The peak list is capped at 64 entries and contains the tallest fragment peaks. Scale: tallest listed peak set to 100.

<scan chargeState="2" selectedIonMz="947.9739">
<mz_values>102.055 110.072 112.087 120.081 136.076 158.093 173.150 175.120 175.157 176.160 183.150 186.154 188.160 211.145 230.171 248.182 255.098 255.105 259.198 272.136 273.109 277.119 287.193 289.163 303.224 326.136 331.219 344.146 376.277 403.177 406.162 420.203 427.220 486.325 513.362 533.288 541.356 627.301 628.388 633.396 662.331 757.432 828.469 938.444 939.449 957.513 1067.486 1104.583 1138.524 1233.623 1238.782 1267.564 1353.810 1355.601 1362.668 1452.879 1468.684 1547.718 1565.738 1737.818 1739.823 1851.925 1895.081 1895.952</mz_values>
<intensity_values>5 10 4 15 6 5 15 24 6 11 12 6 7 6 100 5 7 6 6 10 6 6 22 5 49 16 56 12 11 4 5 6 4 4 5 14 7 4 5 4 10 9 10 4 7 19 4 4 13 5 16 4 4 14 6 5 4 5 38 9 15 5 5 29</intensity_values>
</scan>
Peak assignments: 175.12: y1, 289.16: y2, 420.20: y3, 533.29: y4, 662.33: y5, 938.44: y7, 1067.49: y8, 1138.52: y9, 1267.56: y10, 331.22: b1, 541.36: b3, 628.39: b4, 757.43: b5, 828.47: b6, 957.51: b7, 1104.58: b8, 1233.62: b9, 1362.67: b10, 158.09: y1-NH3, 272.14: y2-NH3, 403.18: y3-NH3, 1547.72: y13-NH3, 303.22: a1, 513.36: a3, 183.15: int PL-CO, 211.15: int PL, 277.12: int EF, 406.16: int EFE, 427.22: int PLSE, 627.30: int PLSEAE, 102.06: imm. E, 112.09: imm. R-NH3, 120.08: imm. F, 230.17: whole tag
Proposed sequence: [+229.1629]-TPLSEAEFEEIMNR, probability 99%
Modifications: a TMT 6/10/11-plex tag on the N-terminus
Calculated monoisotopic mass: 1893.9345 Da
Precursor error: -0.7 ppm
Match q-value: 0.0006
Protein: Cleavage and polyadenylation specificity factor subunit 6 (CPSF6, Q16630)
Order not fixed by the main ion series: P2-L3

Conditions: Sample source (organism): Homo sapiens. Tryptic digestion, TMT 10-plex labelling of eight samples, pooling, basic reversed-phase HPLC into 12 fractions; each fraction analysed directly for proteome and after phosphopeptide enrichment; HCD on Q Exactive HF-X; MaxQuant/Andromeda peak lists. Recorded for this sample: strain: iPSC line with NKX2-1 GFP and SFTPC tdTomato reporters; material: iPSC-derived alveolar epithelial type 2 cells; genotype: doxycycline-inducible KRAS G12D in AAVS1; extract: whole proteome; tmt mix: doxycycline vs vehicle. The digesting enzyme was trypsin. Analysis was carried out on Q Exactive HF-X. Fragment m/z values are singly charged equivalents where a charge could be assigned, and as recorded otherwise.